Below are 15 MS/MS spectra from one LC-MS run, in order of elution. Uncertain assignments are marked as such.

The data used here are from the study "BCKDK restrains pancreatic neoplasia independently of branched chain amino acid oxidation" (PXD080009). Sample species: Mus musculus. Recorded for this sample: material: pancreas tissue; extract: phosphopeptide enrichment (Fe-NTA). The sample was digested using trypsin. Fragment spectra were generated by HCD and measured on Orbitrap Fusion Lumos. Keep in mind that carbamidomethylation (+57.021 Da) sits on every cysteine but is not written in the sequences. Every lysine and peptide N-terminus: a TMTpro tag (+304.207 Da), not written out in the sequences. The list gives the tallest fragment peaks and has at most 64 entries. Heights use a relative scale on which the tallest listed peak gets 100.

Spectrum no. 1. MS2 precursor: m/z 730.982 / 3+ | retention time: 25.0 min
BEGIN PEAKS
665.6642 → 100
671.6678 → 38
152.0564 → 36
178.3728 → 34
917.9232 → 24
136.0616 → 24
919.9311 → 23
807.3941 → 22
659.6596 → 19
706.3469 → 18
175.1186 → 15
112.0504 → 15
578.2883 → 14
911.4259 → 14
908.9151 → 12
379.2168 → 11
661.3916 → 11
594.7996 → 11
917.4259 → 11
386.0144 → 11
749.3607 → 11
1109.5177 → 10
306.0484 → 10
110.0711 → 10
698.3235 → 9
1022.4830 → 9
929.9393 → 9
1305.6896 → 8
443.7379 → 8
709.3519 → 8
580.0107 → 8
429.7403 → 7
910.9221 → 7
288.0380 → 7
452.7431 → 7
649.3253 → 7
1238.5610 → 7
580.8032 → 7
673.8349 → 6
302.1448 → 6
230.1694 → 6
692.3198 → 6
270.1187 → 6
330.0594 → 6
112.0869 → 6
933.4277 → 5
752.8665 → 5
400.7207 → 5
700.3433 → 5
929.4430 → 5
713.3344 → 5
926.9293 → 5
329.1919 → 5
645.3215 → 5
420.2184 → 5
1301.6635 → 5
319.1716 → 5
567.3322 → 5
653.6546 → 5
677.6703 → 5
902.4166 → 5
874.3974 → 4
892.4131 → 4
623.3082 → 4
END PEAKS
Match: S(+79.97)RTGS(+79.97)ESSQTGASATSGR
Assignment confidence: low
Alternative assignments: S(+79.97)RT(+79.97)GSESSQTGASATSGR (very low); SRTGS(+79.97)ES(+79.97)SQTGASATSGR (very low); SRT(+79.97)GS(+79.97)ESSQTGASATSGR (very low)
Labelled peaks under the best match: 112.0869 = immonium R-NH3 | 175.1186 = y1 | 302.1448 = y3-NH3 | 319.1716 = y3 | 420.2184 = y4 | 578.2883 = y6 | 649.3253 = y7 | 698.3235 = p-H3PO4 3+ | 706.3469 = y8 | 807.3941 = y9 | 1022.4830 = y11 | 1109.5177 = y12 | 1238.5610 = y13

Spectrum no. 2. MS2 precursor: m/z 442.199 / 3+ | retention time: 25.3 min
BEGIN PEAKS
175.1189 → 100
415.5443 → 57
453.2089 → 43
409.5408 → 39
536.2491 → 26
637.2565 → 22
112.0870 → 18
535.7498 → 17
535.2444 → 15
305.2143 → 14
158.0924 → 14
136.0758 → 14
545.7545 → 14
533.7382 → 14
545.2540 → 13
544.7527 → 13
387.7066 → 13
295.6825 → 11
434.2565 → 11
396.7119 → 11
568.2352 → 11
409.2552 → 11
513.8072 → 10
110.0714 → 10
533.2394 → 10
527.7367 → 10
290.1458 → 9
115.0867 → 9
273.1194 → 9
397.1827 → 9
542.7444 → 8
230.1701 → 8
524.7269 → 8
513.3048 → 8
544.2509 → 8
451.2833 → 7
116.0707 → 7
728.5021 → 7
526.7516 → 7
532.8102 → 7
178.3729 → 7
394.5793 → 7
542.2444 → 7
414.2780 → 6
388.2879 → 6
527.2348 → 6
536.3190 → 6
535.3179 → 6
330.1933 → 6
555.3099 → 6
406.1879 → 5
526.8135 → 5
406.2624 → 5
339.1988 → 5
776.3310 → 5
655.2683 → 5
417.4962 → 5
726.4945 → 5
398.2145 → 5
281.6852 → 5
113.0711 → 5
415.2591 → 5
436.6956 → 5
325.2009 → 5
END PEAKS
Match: ERS(+79.97)DYDR
Assignment confidence: very high
Labelled peaks: 112.0870 = immonium R-NH3 | 136.0758 = immonium Y | 158.0924 = y1-NH3 | 175.1189 = y1 | 273.1194 = y2-NH3 | 290.1458 = y2 | 295.6825 = b2 2+ | 305.2143 = cleaved tag | 330.1933 = b3-H3PO4 2+ | 387.7066 = b4-H3PO4 2+ | 397.1827 = y6-H3PO4 2+ | 406.2624 = a1 | 409.5408 = p-H3PO4 3+ | 434.2565 = b1 | 436.6956 = b4 2+ | 453.2089 = y3 | 526.7516 = b6-H3PO4 2+ | 568.2352 = y4 | 637.2565 = y5-H3PO4

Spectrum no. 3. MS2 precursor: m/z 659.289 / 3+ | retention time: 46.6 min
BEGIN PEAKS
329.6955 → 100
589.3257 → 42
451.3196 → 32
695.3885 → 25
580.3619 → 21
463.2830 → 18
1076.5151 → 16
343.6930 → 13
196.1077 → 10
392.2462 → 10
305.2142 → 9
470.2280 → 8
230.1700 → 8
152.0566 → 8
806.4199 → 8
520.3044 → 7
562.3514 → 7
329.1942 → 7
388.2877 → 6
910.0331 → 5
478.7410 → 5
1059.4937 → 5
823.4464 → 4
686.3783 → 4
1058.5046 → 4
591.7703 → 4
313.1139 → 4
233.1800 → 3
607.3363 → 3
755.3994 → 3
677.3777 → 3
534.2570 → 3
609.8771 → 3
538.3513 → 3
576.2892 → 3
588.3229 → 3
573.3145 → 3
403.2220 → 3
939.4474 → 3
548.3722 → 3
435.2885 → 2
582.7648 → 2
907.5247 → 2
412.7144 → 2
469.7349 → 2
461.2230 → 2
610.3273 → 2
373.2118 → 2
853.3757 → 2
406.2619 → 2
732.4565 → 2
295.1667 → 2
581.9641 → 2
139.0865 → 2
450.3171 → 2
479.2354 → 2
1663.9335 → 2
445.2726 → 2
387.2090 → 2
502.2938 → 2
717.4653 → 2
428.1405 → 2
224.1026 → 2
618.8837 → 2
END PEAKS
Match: SAGS(+79.97)PSS(+79.97)DQDEK
Assignment confidence: low
Alternative assignments: SAGS(+79.97)PS(+79.97)SDQDEK (low)
Labelled peaks under the best match: 305.2142 = cleaved tag | 392.2462 = b1 | 403.2220 = y4-H2O 2+ | 435.2885 = a2 | 445.2726 = b2-H2O | 451.3196 = y1 | 461.2230 = y5-NH3 2+ | 463.2830 = b2 | 502.2938 = b3-H2O | 520.3044 = b3 | 562.3514 = y2-H2O | 580.3619 = y2 | 589.3257 = b4-H3PO4 | 677.3777 = y3-H2O | 686.3783 = b5-H3PO4 | 695.3885 = y3 | 806.4199 = y4-NH3 | 823.4464 = y4 | 853.3757 = b6-H2O

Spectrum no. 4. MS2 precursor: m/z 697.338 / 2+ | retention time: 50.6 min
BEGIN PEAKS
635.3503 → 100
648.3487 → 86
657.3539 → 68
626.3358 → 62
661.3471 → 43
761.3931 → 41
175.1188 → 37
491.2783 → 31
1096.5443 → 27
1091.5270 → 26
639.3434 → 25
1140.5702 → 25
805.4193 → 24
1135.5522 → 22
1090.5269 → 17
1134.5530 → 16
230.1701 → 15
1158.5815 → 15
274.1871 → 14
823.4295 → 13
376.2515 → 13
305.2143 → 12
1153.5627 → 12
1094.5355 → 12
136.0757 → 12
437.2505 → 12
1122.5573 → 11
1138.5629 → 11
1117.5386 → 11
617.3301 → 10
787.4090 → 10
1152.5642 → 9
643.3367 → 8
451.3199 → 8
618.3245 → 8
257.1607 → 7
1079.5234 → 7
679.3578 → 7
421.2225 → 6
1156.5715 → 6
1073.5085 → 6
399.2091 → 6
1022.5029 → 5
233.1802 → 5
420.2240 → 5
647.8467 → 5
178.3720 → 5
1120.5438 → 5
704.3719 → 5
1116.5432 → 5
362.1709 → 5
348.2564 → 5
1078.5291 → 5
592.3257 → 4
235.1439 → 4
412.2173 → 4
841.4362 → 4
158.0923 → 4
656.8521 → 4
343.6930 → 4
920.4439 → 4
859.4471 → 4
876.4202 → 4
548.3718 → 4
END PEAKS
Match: ADTS(+79.97)PTYVR
Assignment confidence: very high
Labelled peaks: 136.0757 = immonium Y | 158.0923 = y1-NH3 | 175.1188 = y1 | 257.1607 = y2-NH3 | 274.1871 = y2 | 305.2143 = cleaved tag | 348.2564 = a1 | 362.1709 = PTY internal | 376.2515 = b1 | 420.2240 = y3-NH3 | 437.2505 = y3 | 491.2783 = b2 | 592.3257 = b3 | 618.3245 = y5-NH3 | 635.3503 = y5 | 648.3487 = p-H3PO4 2+ | 661.3471 = b4-H3PO4 | 704.3719 = y6-H3PO4 | 805.4193 = y7-H3PO4 | 859.4471 = b6-H3PO4 | 920.4439 = y8-H3PO4 | 1022.5029 = b7-H3PO4

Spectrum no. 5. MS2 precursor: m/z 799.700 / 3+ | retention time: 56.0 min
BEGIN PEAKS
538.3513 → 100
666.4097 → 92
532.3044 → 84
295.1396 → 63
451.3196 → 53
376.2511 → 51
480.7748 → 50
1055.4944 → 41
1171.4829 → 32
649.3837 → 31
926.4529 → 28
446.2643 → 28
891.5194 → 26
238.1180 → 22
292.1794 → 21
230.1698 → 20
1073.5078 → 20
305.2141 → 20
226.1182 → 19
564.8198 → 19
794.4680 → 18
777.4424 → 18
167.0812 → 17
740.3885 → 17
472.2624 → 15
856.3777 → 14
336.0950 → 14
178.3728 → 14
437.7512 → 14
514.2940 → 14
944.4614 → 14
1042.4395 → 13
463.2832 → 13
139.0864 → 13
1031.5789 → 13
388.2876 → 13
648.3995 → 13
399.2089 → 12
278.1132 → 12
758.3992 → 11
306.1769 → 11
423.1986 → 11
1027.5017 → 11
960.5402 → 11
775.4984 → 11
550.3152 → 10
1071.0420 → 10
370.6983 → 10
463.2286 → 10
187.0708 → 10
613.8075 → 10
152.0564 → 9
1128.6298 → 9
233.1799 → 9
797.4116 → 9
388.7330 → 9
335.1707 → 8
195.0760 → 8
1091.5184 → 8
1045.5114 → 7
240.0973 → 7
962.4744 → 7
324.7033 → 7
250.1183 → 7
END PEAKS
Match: ASS(+79.97)PEGEEPAS(+79.97)PQQSK
Assignment confidence: very high
Labelled peaks: 187.0708 = EG internal | 226.1182 = PQ internal | 305.2141 = cleaved tag | 324.7033 = y3-H2O 2+ | 336.0950 = PAS(+79.97) internal | 376.2511 = b1 | 388.7330 = y4-H2O 2+ | 437.7512 = y5-NH3 2+ | 446.2643 = y5 2+ | 451.3196 = y1 | 463.2832 = b2 | 480.7748 = y6-H3PO4 2+ | 532.3044 = b3-H3PO4 | 538.3513 = y2 | 564.8198 = y8-H3PO4 2+ | 613.8075 = y8 2+ | 648.3995 = y3-H2O | 649.3837 = y3-NH3 | 666.4097 = y3 | 758.3992 = b5-H3PO4 | 777.4424 = y4-NH3 | 794.4680 = y4 | 856.3777 = b5 | 891.5194 = y5 | 944.4614 = b7-H3PO4 | 960.5402 = y6-H3PO4 | 1031.5789 = y7-H3PO4 | 1042.4395 = b7 | 1073.5078 = b8-H3PO4 | 1128.6298 = y8-H3PO4 | 1171.4829 = b8

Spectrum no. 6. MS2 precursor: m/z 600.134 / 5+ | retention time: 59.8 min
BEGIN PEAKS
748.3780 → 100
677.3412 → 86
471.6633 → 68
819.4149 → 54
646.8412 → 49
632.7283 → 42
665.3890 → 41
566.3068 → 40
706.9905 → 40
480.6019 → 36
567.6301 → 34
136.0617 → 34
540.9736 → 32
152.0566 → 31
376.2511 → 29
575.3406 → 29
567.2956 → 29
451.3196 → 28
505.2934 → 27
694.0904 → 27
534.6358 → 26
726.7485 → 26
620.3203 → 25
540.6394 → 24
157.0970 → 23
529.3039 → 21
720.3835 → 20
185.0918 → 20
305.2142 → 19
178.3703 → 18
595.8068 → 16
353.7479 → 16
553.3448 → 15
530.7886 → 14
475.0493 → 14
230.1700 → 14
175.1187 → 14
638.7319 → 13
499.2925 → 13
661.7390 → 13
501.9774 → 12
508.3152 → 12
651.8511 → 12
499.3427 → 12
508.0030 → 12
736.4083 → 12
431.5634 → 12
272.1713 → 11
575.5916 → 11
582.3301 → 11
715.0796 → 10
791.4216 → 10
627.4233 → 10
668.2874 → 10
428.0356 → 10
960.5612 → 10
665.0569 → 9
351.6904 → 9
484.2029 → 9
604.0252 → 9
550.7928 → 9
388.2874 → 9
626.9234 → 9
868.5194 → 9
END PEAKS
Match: AEDGAAPS(+79.97)PSSETPKKK
Assignment confidence: low
Alternative assignments: AEDGAAPSPSSET(+79.97)PKKK (very low); AEDGAAPSPS(+79.97)SETPKKK (very low); AEDGAAPSPSS(+79.97)ETPKKK (very low)
Labelled peaks under the best match: 305.2142 = cleaved tag | 376.2511 = b1 | 451.3196 = y1 | 471.6633 = y4 3+ | 505.2934 = b2 | 620.3203 = b3 | 638.7319 = y9 3+ | 677.3412 = b4 | 706.9905 = y4 2+ | 720.3835 = a5 | 726.7485 = y11 3+ | 748.3780 = b5 | 791.4216 = a6 | 819.4149 = b6

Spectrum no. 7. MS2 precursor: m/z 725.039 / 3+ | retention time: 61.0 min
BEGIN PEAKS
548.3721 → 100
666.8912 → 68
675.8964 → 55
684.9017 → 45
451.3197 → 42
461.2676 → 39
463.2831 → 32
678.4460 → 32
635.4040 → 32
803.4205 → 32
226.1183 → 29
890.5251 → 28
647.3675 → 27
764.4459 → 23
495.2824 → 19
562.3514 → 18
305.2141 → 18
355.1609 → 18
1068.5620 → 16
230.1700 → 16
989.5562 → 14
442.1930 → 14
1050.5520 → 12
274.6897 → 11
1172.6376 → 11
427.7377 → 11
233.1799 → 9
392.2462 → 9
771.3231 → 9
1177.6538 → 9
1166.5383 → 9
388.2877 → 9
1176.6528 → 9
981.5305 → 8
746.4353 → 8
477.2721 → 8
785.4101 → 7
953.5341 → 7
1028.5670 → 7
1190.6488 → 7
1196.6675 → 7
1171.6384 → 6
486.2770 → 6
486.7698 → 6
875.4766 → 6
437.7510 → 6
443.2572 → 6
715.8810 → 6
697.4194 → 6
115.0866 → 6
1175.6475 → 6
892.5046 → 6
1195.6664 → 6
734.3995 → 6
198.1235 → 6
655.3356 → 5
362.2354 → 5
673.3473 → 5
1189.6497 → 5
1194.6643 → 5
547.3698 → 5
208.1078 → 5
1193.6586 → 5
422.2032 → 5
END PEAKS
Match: GTPSSS(+79.97)PVSPQESPK
Assignment confidence: high
Labelled peaks: 274.6897 = y2 2+ | 305.2141 = cleaved tag | 355.1609 = PQE internal | 362.2354 = b1 | 437.7510 = y5-H2O 2+ | 442.1930 = SPQE internal | 451.3197 = y1 | 463.2831 = b2 | 486.2770 = y6-H2O 2+ | 486.7698 = y6-NH3 2+ | 495.2824 = y6 2+ | 548.3721 = y2 | 635.4040 = y3 | 647.3675 = b4 | 734.3995 = b5 | 746.4353 = y4-H2O | 764.4459 = y4 | 803.4205 = b6-H3PO4 | 875.4766 = y5-NH3 | 892.5046 = y5 | 989.5562 = y6 | 1166.5383 = b9-H2O | 1175.6475 = y8

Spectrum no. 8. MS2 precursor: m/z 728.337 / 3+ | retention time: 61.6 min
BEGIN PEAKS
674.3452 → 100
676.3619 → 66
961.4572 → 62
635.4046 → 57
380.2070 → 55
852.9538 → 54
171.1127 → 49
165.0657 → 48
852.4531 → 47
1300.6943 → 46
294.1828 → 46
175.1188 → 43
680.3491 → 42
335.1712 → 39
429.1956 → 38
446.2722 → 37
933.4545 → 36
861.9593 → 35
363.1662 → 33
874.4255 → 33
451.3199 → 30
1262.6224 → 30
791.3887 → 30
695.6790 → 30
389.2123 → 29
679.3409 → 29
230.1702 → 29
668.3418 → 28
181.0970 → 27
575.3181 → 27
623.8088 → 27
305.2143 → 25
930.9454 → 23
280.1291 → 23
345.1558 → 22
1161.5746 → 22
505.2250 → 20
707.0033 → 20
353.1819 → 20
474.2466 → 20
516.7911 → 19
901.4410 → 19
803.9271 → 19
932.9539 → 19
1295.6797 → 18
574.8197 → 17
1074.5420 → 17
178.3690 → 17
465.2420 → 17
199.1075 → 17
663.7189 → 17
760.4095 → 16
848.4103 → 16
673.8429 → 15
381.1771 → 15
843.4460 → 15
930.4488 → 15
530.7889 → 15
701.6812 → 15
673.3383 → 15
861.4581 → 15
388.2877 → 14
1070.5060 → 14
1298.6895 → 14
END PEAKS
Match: RGS(+79.97)GDTSISM(+15.99)DTEASIR
Assignment confidence: very high
Labelled peaks: 175.1188 = y1 | 294.1828 = b3-H3PO4 2+ | 305.2143 = cleaved tag | 363.1662 = b4-NH3 2+ | 380.2070 = b5-H3PO4 2+ | 429.1956 = b5 2+ | 446.2722 = y4 | 474.2466 = b7-H3PO4 2+ | 530.7889 = b8-H3PO4 2+ | 575.3181 = y5 | 676.3619 = y6 | 695.6790 = p-H3PO4 3+ | 707.0033 = p-CH4SO 3+ | 791.3887 = y7 | 874.4255 = y8-CH4SO | 961.4572 = y9-CH4SO | 1074.5420 = y10-CH4SO | 1161.5746 = y11-CH4SO | 1262.6224 = y12-CH4SO

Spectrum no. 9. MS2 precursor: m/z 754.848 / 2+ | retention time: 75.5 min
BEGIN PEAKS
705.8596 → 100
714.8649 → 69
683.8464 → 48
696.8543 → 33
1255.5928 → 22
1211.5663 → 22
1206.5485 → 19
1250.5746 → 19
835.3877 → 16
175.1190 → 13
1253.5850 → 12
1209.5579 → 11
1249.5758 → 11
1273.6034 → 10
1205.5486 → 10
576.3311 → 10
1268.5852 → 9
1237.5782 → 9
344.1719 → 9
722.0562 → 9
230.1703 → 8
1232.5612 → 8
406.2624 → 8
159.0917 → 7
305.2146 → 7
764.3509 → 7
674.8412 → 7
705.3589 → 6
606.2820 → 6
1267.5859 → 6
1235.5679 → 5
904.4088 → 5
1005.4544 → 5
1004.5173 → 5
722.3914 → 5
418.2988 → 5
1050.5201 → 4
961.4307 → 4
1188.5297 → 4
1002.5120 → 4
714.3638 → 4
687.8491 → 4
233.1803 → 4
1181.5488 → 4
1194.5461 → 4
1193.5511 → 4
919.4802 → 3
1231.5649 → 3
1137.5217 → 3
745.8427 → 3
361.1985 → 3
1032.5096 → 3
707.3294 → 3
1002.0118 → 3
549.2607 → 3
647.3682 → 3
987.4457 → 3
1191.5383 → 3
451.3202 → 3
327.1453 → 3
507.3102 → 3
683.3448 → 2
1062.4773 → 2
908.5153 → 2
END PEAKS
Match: TTS(+79.97)AGTGGMWR
Assignment confidence: very high
Labelled peaks: 159.0917 = immonium W | 175.1190 = y1 | 305.2146 = cleaved tag | 344.1719 = y2-NH3 | 361.1985 = y2 | 406.2624 = b1 | 507.3102 = b2 | 549.2607 = y4 | 576.3311 = b3-H3PO4 | 606.2820 = y5 | 647.3682 = b4-H3PO4 | 705.8596 = p-H3PO4 2+ | 707.3294 = y6 | 745.8427 = p-H2O 2+ | 764.3509 = y7 | 835.3877 = y8 | 904.4088 = y9-H3PO4 | 919.4802 = b8-H3PO4 | 1005.4544 = y10-H3PO4 | 1050.5201 = b9-H3PO4

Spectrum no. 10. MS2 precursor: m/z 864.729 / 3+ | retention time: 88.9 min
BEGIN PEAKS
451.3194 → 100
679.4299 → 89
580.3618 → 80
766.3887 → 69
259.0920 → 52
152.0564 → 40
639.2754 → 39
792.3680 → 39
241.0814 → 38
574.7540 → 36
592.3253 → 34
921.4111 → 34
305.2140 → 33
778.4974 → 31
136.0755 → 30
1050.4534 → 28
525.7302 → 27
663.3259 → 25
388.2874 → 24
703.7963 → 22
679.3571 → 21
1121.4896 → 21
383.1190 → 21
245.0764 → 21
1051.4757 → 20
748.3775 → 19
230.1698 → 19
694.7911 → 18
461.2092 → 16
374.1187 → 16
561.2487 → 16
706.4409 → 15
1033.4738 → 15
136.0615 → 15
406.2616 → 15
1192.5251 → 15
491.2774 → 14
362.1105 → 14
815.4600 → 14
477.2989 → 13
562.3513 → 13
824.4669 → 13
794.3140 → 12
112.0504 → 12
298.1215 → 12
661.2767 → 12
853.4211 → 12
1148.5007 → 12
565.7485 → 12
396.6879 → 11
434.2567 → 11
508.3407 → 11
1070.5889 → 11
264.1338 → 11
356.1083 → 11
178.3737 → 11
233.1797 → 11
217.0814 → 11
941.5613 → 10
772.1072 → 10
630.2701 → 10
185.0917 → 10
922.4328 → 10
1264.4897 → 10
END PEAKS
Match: TADSSSS(+79.97)EDEEEYVVEK
Assignment confidence: high
Labelled peaks: 136.0755 = immonium Y | 305.2140 = cleaved tag | 356.1083 = EDE-H2O internal | 374.1187 = EDE internal | 406.2616 = b1 | 451.3194 = y1 | 477.2989 = b2 | 562.3513 = y2-H2O | 580.3618 = y2 | 592.3253 = b3 | 679.3571 = b4 | 679.4299 = y3 | 748.3775 = b5-H2O | 766.3887 = b5 | 778.4974 = y4 | 853.4211 = b6 | 941.5613 = y5 | 1051.4757 = b8-H3PO4 | 1264.4897 = b9

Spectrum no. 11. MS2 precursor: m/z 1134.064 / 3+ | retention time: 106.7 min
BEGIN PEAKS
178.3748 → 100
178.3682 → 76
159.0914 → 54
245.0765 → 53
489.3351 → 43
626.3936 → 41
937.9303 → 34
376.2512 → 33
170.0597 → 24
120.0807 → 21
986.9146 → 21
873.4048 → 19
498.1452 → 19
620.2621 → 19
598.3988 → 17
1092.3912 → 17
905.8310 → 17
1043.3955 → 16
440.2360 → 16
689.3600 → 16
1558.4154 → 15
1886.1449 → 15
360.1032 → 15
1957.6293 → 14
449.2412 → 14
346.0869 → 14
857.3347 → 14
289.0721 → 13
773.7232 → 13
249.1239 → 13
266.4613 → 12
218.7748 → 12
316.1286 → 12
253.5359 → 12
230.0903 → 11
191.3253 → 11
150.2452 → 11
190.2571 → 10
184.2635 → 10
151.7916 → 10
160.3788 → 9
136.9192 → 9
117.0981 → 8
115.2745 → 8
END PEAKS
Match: AIHSS(+79.97)DEDEDDDDEEDFEDDDEWED
Assignment confidence: low
Alternative assignments: AIHS(+79.97)SDEDEDDDDEEDFEDDDEWED (very low)
Labelled peaks under the best match: 120.0807 = immonium F | 159.0914 = immonium W | 245.0765 = y2-H2O | 346.0869 = DDD internal | 360.1032 = DED internal | 376.2512 = b1 | 449.2412 = b6-H3PO4 2+ | 489.3351 = b2 | 598.3988 = a3 | 620.2621 = b8 2+ | 626.3936 = b3 | 905.8310 = b13-H2O 2+ | 1092.3912 = b16-H2O 2+

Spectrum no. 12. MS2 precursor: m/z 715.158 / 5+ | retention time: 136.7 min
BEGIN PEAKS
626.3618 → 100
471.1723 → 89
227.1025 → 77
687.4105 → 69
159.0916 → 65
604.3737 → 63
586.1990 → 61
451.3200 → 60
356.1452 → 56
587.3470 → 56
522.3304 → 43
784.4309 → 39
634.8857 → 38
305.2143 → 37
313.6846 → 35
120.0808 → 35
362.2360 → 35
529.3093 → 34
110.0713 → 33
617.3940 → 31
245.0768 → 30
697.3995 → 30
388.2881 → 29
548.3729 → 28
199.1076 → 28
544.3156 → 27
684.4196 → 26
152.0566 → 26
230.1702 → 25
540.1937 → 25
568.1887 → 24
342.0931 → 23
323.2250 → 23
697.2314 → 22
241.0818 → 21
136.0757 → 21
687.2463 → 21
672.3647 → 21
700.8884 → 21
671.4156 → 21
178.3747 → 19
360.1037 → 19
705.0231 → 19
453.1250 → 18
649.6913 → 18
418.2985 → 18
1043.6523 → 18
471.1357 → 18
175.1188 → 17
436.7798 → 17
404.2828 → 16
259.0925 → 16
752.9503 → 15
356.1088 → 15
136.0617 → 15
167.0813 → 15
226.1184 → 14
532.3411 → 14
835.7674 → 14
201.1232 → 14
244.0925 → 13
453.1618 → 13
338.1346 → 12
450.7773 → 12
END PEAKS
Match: RELAGVLPQVHGS(+79.97)WESLNEDWSAPPASVR
Assignment confidence: low
Alternative assignments: RELAGVLPQVHGSWES(+79.97)LNEDWSAPPASVR (low)
Labelled peaks under the best match: 110.0713 = immonium H | 159.0916 = immonium W | 175.1188 = y1 | 305.2143 = cleaved tag | 313.6846 = y6 2+ | 522.3304 = b7 2+ | 529.3093 = y5 | 626.3618 = y6 | 634.8857 = b9 2+ | 684.4196 = b10 2+ | 697.3995 = y7 | 752.9503 = b11 2+ | 784.4309 = y8 | 1043.6523 = b7

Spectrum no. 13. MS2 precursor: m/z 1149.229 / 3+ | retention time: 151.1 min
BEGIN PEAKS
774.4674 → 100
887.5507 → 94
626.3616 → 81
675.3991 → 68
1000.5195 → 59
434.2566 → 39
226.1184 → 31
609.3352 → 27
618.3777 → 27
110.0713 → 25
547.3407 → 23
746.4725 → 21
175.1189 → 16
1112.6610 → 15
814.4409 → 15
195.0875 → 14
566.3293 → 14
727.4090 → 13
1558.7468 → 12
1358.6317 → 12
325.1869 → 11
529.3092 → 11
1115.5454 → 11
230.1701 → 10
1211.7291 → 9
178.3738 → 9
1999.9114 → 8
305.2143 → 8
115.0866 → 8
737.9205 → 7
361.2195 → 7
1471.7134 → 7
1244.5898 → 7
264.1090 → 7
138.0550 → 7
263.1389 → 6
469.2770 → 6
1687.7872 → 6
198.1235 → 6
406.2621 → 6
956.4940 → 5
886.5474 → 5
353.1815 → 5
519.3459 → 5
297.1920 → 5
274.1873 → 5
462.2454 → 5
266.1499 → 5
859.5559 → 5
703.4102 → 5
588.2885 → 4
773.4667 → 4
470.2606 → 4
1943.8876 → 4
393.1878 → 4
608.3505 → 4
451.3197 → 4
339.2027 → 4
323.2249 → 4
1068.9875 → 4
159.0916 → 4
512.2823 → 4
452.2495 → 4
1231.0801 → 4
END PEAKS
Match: ELAGVLPQVHGS(+79.97)WESLNEDWSTPPASVR
Assignment confidence: very high
Labelled peaks: 110.0713 = immonium H | 159.0916 = immonium W | 175.1189 = y1 | 195.0875 = HG internal | 198.1235 = PQ-CO internal | 226.1184 = PQ internal | 266.1499 = PPA internal | 274.1873 = y2 | 305.2143 = cleaved tag | 325.1869 = PQV internal | 339.2027 = LPQ internal | 353.1815 = PPAS internal | 361.2195 = y3 | 406.2621 = a1 | 434.2566 = b1 | 452.2495 = PPASV internal | 462.2454 = PQVH internal | 512.2823 = y5-NH3 | 519.3459 = a2 | 529.3092 = y5 | 547.3407 = b2 | 608.3505 = y6-H2O | 609.3352 = y6-NH3 | 618.3777 = b3 | 626.3616 = y6 | 675.3991 = b4 | 703.4102 = b11 2+ | 727.4090 = y7 | 737.9205 = b12-H3PO4 2+ | 746.4725 = a5 | 774.4674 = b5 | 814.4409 = y8 | 859.5559 = a6 | 887.5507 = b6 | 1000.5195 = y9 | 1068.9875 = y19-H3PO4 2+ | 1112.6610 = b8 | 1115.5454 = y10 | 1211.7291 = b9 | 1231.0801 = y22-H3PO4 2+ | 1244.5898 = y11 | 1358.6317 = y12 | 1471.7134 = y13 | 1558.7468 = y14 | 1687.7872 = y15 | 1999.9114 = y18-H3PO4

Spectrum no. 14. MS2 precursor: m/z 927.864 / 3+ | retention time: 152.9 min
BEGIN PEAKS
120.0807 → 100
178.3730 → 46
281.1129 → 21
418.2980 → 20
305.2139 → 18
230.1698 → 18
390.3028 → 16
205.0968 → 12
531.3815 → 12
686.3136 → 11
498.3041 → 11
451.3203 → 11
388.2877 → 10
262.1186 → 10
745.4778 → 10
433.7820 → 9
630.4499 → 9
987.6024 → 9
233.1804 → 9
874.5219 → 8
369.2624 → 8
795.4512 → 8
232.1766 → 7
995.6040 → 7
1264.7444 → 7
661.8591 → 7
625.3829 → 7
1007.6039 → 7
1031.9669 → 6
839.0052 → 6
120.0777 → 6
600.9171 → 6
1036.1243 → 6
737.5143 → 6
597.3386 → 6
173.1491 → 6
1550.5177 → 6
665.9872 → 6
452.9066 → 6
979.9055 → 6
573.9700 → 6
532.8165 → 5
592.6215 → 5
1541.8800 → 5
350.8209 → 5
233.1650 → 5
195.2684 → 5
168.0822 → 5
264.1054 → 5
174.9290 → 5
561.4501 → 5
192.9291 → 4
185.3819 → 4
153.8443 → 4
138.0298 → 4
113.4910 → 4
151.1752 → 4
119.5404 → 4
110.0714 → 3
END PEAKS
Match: IIVDELKQEVIS(+79.97)TSSK
Assignment confidence: low
Alternative assignments: IIVDELKQEVIST(+79.97)SSK (very low)
Labelled peaks under the best match: 305.2139 = cleaved tag | 390.3028 = a1 | 418.2980 = b1 | 451.3203 = y1 | 531.3815 = b2 | 625.3829 = y3 | 630.4499 = b3 | 745.4778 = b4 | 795.4512 = y5-H3PO4 | 839.0052 = b9 2+ | 874.5219 = b5 | 987.6024 = b6 | 1007.6039 = y7-H3PO4

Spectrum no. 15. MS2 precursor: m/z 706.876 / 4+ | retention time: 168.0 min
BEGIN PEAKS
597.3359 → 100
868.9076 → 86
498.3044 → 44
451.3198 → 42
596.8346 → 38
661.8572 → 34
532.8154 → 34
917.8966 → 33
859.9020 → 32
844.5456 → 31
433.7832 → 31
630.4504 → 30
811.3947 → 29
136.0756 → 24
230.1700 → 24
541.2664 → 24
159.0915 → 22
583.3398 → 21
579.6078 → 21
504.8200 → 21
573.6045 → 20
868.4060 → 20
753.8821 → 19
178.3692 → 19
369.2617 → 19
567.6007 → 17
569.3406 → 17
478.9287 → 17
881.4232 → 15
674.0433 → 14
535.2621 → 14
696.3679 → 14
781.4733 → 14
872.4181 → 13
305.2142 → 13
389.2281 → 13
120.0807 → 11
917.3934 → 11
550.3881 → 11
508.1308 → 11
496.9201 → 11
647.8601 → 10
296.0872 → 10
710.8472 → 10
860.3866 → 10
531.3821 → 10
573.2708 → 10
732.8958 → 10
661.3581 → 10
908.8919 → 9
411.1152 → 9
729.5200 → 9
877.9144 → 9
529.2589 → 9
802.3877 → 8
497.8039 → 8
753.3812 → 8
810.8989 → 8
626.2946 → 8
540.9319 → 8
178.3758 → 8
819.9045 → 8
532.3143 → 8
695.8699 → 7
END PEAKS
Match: LLVVDYATCSSASWWGSSVK
Assignment confidence: high
Labelled peaks: 136.0756 = immonium Y | 159.0915 = immonium W | 305.2142 = cleaved tag | 451.3198 = y1 | 531.3821 = b2 | 550.3881 = y2 | 630.4504 = b3 | 729.5200 = b4 | 781.4733 = y5 | 844.5456 = b5